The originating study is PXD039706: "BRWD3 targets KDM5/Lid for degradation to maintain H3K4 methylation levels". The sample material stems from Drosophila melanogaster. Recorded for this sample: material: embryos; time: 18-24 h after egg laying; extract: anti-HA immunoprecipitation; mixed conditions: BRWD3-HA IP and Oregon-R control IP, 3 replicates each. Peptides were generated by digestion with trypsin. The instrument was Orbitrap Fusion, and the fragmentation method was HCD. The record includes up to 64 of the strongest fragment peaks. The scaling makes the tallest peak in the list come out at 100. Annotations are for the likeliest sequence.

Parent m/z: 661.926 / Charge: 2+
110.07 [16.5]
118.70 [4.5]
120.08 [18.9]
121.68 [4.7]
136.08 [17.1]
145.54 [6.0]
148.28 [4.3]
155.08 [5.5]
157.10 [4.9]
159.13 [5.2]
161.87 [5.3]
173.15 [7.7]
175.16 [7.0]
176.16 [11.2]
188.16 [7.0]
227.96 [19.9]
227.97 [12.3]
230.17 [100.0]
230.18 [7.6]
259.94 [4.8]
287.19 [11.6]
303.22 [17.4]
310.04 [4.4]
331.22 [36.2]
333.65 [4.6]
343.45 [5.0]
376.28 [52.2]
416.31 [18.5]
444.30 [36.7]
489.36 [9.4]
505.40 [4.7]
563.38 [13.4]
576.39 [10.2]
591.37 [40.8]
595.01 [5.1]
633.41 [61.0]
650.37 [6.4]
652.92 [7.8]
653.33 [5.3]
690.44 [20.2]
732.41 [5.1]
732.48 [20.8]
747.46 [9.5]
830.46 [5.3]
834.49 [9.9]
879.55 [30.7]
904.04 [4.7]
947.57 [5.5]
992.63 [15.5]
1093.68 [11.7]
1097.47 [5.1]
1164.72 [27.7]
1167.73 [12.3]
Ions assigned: 120.08 [imm(F)], 157.10 [internal-VG], 230.17 [intact tag], 303.22 [a1], 331.22 [b1], 376.28 [y1], 416.31 [a2], 444.30 [b2], 489.36 [y2], 563.38 [a3], 576.39 [y3], 591.37 [b3], 633.41 [y4], 652.92 [prec-H2O^2], 690.44 [b4], 732.48 [y5], 747.46 [b5], 834.49 [b6], 879.55 [y6], 947.57 [b7], 992.63 [y7]
Rank 1: [+229.1629]-TIFVGSLK[+229.1629]
Confidence: almost certain
Close rivals: none found
Modified residues: a TMT 6/10/11-plex tag on the N-terminus and a TMT 6/10/11-plex tag on K8 | Elemental formula: C57[13C]8H109N11[15N]2O15 | Bond coverage: 7 of 7 | Observed mass: 1321.837 Da | Order not fixed by the main ion series: none